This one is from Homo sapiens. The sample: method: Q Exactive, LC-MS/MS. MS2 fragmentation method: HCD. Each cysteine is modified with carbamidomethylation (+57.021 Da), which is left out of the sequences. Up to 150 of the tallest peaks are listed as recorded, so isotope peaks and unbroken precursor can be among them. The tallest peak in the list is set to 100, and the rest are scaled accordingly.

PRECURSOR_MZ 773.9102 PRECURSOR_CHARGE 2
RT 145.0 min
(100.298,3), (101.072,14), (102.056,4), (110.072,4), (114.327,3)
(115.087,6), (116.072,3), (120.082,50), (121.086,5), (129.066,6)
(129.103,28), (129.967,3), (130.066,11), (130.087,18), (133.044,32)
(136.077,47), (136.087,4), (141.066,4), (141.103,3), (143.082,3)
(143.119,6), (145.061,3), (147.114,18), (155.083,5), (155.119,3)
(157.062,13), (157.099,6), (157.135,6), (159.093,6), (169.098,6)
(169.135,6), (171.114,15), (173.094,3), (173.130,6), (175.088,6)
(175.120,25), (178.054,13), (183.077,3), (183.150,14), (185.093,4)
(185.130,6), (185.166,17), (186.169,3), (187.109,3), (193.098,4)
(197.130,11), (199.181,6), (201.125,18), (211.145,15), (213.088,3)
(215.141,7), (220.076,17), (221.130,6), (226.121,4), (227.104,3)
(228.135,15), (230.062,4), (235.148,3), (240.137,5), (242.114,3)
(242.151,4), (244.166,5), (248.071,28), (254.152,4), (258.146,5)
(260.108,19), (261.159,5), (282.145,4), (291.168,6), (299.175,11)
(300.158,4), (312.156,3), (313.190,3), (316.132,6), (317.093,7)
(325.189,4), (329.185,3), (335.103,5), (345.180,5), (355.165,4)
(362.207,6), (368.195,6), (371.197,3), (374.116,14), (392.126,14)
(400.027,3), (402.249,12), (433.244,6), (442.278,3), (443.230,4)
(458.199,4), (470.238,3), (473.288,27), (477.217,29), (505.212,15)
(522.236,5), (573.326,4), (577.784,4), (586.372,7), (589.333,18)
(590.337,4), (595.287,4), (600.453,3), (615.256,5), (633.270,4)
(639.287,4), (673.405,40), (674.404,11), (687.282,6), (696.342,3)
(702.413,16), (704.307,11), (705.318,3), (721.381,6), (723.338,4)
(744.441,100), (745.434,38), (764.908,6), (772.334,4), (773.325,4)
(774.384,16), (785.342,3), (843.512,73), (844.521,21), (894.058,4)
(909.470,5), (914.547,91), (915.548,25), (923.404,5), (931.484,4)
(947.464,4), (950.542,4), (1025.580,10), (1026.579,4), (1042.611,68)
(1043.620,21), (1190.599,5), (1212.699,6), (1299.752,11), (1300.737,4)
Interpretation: CSSGLQAVASIAGGIR
Estimated confidence: 0.99
Alternative assignments: -
Modified residues: only the fixed ones; Protein match: 3-ketoacyl-CoA thiolase, peroxisomal (ACAA1, P09110); Protein's organism: Homo sapiens
Annotated peaks:
* 175.120 = y1
* 402.249 = y4
* 473.288 = y5
* 586.372 = y6
* 673.405 = y7
* 744.441 = y8
* 843.512 = y9
* 914.547 = y10
* 1042.611 = y11
* 1299.752 = y14
* 248.071 = b2
* 335.103 = b3
* 392.126 = b4
* 505.212 = b5
* 633.270 = b6
* 704.307 = b7
* 1025.580 = y11-NH3
* 230.062 = b2-H2O
* 317.093 = b3-H2O
* 374.116 = b4-H2O
* 615.256 = b6-H2O
* 687.282 = b7-NH3
* 133.044 = a1
* 220.076 = a2
* 477.217 = a5
* 764.908 = parent-H2O²⁺
* 129.066 = internal AG
* 143.119 = internal GL-CO
* 145.061 = internal SG
* 157.135 = internal IA-CO
* 171.114 = internal GL
* 173.130 = internal SI-CO
* 185.130 = internal IA
* 201.125 = internal SI
* 228.135 = internal GGI
* 240.137 = internal SGL-H2O
* 242.151 = internal LQ
* 258.146 = internal SGL
* 299.175 = internal GLQ
* 313.190 = internal LQA
* 329.185 = internal AVAS
* 345.180 = internal SSGL
* 101.072 = immonium Q
* 674.404 = y7 isotope
* 844.521 = y9 isotope
* 915.548 = y10 isotope
* 1026.579 = y11-NH3 isotope
* 1043.620 = y11 isotope